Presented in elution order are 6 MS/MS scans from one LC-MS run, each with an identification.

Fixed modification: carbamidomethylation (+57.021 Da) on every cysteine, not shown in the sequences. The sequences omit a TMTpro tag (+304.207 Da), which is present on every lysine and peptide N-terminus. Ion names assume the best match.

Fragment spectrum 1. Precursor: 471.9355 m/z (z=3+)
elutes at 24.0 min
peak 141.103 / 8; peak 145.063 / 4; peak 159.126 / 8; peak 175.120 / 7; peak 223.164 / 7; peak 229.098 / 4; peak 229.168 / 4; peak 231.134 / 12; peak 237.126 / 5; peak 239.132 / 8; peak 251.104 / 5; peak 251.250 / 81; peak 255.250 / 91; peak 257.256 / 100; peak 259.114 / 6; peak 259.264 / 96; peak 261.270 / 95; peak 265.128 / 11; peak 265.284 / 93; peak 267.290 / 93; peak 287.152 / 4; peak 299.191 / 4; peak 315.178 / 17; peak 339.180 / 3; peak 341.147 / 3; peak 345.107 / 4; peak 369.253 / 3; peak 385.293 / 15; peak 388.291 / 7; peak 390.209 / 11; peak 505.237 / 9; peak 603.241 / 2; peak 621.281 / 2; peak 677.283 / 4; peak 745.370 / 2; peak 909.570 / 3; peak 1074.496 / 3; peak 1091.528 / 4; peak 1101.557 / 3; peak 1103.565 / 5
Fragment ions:
y(1) 175.12
y(3) 390.21
y(4) 505.24
y(5)-NH3 603.24
y(6) 677.28
b(3) 909.57
Proposed sequence: KGDDQSR (fairly confident)
Error: -1.6 ppm
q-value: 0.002
Protein: T-complex protein 1 subunit gamma (Cct3, G3HG83)
Protein's organism: Cricetulus griseus
Precursor neutral mass: 1412.785 Da
Residues the ladder does not order: G2-D3, Q5-S6

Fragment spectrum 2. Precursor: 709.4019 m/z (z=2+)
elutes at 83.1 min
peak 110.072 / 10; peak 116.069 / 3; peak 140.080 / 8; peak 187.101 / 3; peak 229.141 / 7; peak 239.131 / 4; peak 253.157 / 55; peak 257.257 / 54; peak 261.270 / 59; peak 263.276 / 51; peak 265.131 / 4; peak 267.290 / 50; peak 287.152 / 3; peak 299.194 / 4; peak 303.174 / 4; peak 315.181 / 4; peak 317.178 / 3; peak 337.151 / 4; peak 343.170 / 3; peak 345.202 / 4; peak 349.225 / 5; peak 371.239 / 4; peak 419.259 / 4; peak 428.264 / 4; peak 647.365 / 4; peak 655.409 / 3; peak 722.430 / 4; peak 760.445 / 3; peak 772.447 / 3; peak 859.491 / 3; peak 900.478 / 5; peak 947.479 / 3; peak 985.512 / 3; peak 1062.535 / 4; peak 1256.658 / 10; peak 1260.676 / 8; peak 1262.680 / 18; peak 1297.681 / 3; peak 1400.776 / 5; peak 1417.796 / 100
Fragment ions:
b(1) 419.26
y(4) 428.26
b(3) 647.37
b(4) 760.45
y(8) 900.48
prec 1417.80
Proposed sequence: NVELTEVGPR (fairly confident)
Error: -0.3 ppm
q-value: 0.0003
Protein: IMP4, U3 small nucleolar ribonucleoprotein (Imp4, G3HXD9)
Protein's organism: Cricetulus griseus
Precursor neutral mass: 1416.789 Da
Residues the ladder does not order: T5-E6, V7-R10

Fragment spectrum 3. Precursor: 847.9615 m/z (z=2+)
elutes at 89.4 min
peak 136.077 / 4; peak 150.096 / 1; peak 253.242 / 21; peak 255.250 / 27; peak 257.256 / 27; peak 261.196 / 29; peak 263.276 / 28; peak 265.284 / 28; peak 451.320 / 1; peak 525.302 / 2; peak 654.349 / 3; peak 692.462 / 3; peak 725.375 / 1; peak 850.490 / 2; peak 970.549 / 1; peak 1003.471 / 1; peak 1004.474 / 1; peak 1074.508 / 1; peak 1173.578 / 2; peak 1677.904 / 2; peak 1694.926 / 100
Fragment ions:
imm(Y) 136.08
y(1) 451.32
b(2) 525.30
b(3) 654.35
y(4) 692.46
b(4) 725.38
y(6) 970.55
b(6) 1003.47
b(6) isotope 1004.47
b(7) 1074.51
b(8) 1173.58
prec 1694.93
Proposed sequence: YGEAYDAVAK (fairly confident)
Error: -5.2 ppm
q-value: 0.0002
Protein: Zinc finger CCCH domain-containing protein 7A isoform X1 (Zc3h7a, A0A9J7GAP7)
Protein's organism: Cricetulus griseus
Precursor neutral mass: 1693.908 Da
Residues the ladder does not order: Y1-G2, Y5-D6

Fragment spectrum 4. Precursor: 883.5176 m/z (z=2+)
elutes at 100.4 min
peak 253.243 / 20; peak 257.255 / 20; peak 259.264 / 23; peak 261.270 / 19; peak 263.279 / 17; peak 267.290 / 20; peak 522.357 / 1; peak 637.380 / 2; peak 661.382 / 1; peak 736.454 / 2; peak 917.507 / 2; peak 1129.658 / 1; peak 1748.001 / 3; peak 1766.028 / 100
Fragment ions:
y(2) 522.36
y(3) 637.38
b(3) 661.38
y(4) 736.45
b(5) 917.51
b(7) 1129.66
prec 1766.03
Proposed sequence: DLQQQLVDAK (fairly confident)
Error: -1.4 ppm
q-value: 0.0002
Protein: Alpha-taxilin (Txlna, G3H949)
Protein's organism: Cricetulus griseus
Precursor neutral mass: 1765.021 Da
Residues the ladder does not order: D1-Q3, A9-K10

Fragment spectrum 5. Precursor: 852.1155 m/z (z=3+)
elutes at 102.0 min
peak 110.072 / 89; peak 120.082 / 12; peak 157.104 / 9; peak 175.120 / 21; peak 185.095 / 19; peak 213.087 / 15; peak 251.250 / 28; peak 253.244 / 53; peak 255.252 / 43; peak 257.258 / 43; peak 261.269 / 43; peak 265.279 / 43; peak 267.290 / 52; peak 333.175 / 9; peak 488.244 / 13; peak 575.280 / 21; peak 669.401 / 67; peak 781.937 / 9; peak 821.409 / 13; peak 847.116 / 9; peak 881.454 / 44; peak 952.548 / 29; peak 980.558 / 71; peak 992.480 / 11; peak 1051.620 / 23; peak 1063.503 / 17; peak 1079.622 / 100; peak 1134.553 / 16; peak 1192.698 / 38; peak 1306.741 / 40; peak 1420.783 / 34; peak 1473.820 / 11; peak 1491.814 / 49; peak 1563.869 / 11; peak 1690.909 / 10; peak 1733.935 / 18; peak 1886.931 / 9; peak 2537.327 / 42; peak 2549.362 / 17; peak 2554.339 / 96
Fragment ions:
imm(H) 110.07
imm(F) 120.08
y(1) 175.12
internal PD 213.09
y(4) 488.24
y(5) 575.28
b(4) 669.40
b(13) 2+ 781.94
y(7) 821.41
a(7) 952.55
b(7) 980.56
y(9) 992.48
a(8) 1051.62
y(10) 1063.50
b(8) 1079.62
y(11) 1134.55
b(9) 1192.70
b(10) 1306.74
b(11) 1420.78
b(12)-H2O 1473.82
b(12) 1491.81
b(15) 1733.94
prec 2554.34
Proposed sequence: VAGHPDVVINNAAGNFVSPSER (confident)
Error: -0.5 ppm
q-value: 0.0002
Precursor neutral mass: 2553.325 Da
Residues the ladder does not order: V1-H4, P5-V7, G14-N15, F16-V17, P19-E21

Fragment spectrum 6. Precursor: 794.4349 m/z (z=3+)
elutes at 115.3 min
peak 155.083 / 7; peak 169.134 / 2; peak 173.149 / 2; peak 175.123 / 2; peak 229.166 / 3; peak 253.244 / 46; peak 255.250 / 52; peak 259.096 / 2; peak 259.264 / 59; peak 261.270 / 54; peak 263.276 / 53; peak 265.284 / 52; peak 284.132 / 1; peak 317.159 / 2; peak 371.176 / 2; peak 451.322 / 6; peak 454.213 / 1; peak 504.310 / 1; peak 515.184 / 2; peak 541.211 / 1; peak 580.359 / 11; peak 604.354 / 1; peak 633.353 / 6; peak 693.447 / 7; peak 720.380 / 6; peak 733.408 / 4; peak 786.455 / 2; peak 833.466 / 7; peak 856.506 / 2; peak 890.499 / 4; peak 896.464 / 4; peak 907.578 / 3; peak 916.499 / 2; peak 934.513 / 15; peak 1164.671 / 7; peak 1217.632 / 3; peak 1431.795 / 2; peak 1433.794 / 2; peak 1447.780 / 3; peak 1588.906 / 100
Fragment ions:
y(1) 451.32
b(2) 504.31
y(2) 580.36
b(3) 633.35
y(3) 693.45
b(4) 720.38
b(5) 833.47
y(5) 907.58
b(6)-H2O 916.50
b(6) 934.51
y(7) 1164.67
b(9) 1217.63
y(10) 1447.78
Proposed sequence: AQESLTPGEPCITLEK (fairly confident)
Error: +1.0 ppm
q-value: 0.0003
Protein: URB2 ribosome biogenesis 2 homolog (S. cerevisiae) (Urb2, G3GX18)
Protein's organism: Cricetulus griseus
Precursor neutral mass: 2380.283 Da
Residues the ladder does not order: A1-Q2, P7-E9, P10-C11, I12-T13

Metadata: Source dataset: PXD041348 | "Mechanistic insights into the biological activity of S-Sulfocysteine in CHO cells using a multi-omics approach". Organism(s): Cricetulus griseus. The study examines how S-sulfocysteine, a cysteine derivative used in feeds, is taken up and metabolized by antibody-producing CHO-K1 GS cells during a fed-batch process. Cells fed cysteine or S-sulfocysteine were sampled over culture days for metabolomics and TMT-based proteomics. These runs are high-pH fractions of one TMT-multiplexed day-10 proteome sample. Conditions of this sample: run type: fraction series; strain: CHO-K1 GS; material: cells; extract: tryptic peptides, high pH reversed-phase fraction; fraction: fraction 2. The enzyme used for digestion was trypsin. MS instrument: timsTOF Pro.